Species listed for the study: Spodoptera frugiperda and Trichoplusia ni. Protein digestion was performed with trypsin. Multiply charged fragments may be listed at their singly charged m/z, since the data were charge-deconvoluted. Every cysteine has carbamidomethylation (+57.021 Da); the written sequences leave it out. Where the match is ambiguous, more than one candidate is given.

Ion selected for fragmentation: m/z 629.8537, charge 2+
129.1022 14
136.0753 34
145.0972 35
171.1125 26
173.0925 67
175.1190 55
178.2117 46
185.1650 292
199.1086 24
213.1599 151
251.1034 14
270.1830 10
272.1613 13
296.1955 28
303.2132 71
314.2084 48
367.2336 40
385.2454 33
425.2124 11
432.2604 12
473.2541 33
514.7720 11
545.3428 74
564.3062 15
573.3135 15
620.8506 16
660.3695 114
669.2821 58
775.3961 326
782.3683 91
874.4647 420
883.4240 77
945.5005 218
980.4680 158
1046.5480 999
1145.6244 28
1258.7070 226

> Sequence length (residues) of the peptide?
11 residues in total.

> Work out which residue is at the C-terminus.
Arginine, i.e. R.

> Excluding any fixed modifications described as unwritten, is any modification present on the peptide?
No, none.

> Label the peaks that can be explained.
| m/z | ion |
|---|---|
| 145.0972 | internal TA-CO |
| 173.0925 | internal TA |
| 175.1190 | y1 |
| 185.1650 | a2 |
| 213.1599 | b2 |
| 272.1613 | internal VTA |
| 296.1955 | b3-H2O |
| 314.2084 | b3 |
| 367.2336 | b4-H2O |
| 385.2454 | b4 |
| 473.2541 | y8^2+ |
| 514.7720 | y9-H2O^2+ |
| 564.3062 | y10-H2O^2+ |
| 573.3135 | y10^2+ |
| 620.8506 | p-H2O^2+ |
| 874.4647 | y7 |
| 945.5005 | y8 |
| 1046.5480 | y9 |
| 1145.6244 | y10 |
| 1258.7070 | p |

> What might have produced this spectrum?
LVTASLQLEER (99%)

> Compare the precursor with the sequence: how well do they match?
The calculated m/z equals 629.8537; accordingly, the error equals 0.0 ppm.

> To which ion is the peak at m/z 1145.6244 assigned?
Assignment for m/z 1145.6244: y10, i.e. the last 10 residues (VTASLQLEER), charge 1+.